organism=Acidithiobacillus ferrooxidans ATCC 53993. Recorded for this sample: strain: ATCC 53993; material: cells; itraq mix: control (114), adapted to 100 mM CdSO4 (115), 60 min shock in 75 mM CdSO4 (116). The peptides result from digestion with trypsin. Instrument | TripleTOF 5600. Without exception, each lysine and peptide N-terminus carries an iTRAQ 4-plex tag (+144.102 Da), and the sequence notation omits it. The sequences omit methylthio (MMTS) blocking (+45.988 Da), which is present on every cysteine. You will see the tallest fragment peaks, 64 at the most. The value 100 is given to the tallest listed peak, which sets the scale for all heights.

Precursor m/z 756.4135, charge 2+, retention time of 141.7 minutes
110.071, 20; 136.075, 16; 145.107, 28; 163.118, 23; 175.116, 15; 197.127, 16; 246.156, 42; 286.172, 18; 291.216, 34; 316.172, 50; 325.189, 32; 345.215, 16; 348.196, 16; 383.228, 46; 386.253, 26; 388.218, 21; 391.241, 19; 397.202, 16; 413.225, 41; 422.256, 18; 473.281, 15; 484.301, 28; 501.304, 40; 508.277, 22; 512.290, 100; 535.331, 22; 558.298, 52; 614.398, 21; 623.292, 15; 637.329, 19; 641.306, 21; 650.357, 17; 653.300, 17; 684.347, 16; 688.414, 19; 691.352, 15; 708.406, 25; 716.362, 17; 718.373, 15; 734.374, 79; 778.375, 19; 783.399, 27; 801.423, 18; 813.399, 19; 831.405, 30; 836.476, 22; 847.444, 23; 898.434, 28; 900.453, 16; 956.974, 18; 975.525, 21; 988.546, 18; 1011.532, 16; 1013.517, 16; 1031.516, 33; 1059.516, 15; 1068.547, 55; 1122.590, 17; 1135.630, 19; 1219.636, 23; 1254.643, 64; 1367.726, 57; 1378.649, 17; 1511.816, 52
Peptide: LSVGIYNLFDAR, probability 0.90
Modified residues: only the fixed ones | Explained intensity: 15% | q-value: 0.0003 | Source protein: TonB-dependent receptor (DN052_10970, A0A2W1K2E9) | Location: 737-748 | Protein's organism: Acidithiobacillus ferrooxidans | Observed mass: 1510.812 Da | Residues the ladder does not order: S2-V3, Y6-D10
Ion assignments:
ion	m/z
y11	1254.643
y9	1068.547
y2	246.156
y7	898.434
b5	614.398
imm(Y)	136.075
y8	1011.532
y1	175.116